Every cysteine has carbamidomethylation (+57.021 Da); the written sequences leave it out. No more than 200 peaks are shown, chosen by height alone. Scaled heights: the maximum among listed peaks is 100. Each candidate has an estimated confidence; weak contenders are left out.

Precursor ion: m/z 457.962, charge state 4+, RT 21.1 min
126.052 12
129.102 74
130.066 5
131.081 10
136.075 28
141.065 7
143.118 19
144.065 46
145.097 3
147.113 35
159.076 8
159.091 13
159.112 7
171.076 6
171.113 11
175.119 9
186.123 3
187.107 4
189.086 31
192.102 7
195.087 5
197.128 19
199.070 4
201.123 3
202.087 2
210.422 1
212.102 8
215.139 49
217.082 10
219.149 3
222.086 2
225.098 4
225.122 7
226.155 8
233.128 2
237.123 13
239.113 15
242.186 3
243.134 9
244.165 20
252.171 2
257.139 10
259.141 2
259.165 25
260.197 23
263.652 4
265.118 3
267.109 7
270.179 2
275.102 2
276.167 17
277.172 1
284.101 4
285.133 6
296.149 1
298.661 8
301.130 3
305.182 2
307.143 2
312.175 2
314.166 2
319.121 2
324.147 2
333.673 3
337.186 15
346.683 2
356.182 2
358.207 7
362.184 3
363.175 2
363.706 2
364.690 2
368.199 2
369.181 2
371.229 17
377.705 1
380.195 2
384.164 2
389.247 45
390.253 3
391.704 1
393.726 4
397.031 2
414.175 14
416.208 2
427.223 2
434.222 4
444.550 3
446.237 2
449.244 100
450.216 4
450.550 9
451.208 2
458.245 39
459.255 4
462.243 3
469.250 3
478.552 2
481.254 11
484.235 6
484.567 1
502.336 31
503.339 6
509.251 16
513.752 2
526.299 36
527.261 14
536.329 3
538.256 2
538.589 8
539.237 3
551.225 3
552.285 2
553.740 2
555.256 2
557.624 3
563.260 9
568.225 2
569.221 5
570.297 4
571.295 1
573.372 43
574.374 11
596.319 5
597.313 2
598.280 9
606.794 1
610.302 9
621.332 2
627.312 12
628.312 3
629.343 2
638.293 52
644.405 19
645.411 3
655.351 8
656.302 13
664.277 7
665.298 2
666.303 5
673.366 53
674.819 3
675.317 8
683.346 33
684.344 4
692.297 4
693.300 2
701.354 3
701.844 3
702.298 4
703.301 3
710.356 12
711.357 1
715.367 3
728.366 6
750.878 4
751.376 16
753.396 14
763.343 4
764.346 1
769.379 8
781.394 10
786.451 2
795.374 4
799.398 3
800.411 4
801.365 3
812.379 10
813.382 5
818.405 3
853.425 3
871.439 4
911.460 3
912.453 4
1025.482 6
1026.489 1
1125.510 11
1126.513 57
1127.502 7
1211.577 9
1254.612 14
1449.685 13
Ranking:
  DTYTHWNVESHTNPK (99%)
Monoisotopic mass: 1827.8176 Da
Share of listed intensity explained: 20%
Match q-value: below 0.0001
Measured neutral mass: 1827.819 Da
Peaks accounted for: 147.113 y1, 244.165 y2, 358.207 y3, 596.319 y5, 298.661 y5++, 683.346 y6, 812.379 y7, 911.460 y8, 1211.577 y10, 674.819 y11++, 450.216 y11+++, 1449.685 y12, 363.175 y12++++, 538.256 y13+++, 217.082 b2, 129.102 y1-H2O, 226.155 y2-H2O, 666.303 y11-NH3++, 199.070 b2-H2O, 189.086 a2, 136.075 imm Y, 159.091 imm W, 684.344 y6 iso1, 813.382 y7 iso1
Likely interfering peptide: GRTPGTGTAAILTR, charge 3, m/z 457.93; its peaks: 175.119 y1, 276.167 y2, 469.250 b5, 502.336 y4, 570.297 b6, 573.372 y5, 644.405 y6, 728.366 b8

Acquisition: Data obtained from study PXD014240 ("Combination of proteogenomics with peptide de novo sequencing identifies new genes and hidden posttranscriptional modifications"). Species sampled: Sordaria macrospora. Digestion was done with trypsin.